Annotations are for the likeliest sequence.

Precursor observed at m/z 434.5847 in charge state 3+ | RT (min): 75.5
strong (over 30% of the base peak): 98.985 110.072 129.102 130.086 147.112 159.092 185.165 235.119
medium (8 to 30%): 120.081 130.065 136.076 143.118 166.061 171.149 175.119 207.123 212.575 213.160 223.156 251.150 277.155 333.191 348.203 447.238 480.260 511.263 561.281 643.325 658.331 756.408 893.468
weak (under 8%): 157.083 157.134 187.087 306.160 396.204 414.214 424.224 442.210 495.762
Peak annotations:
147.112 y1
333.191 y2
480.260 y3
643.325 y4
756.408 y5
893.468 y6
447.238 y6^2
495.762 y7^2
213.160 b2
129.102 y1-H2O
130.086 y1-NH3
185.165 a2
207.123 int. PH-CO
223.156 int. HL-CO
235.119 int. PH
251.150 int. HL
277.155 int. LY
348.203 int. PHL
414.214 int. HLY
424.224 int. LYF
511.263 int. PHLY
561.281 int. HLYF
658.331 int. PHLYF
110.072 immonium H
120.081 immonium F
136.076 immonium Y
159.092 immonium W
Candidate: LVVPHLYFWK (99%)
Formula: C68H96N14O12
Mass error: -0.7 ppm
Intensity explained: 80%
Backbone bonds with an ion: 8 of 9
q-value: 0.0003
Residues the ladder does not order: L1-V2

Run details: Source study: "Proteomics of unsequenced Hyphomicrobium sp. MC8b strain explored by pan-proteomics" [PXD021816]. The sample comes from Hyphomicrobium sp. MC8b. Experimental condition: strain: MC8b; material: cells; medium: mineral minimal medium; time: exponential phase; genome: PRJEB40967. Proteins were proteolysed with trypsin. The instrument in this experiment was Q Exactive HF.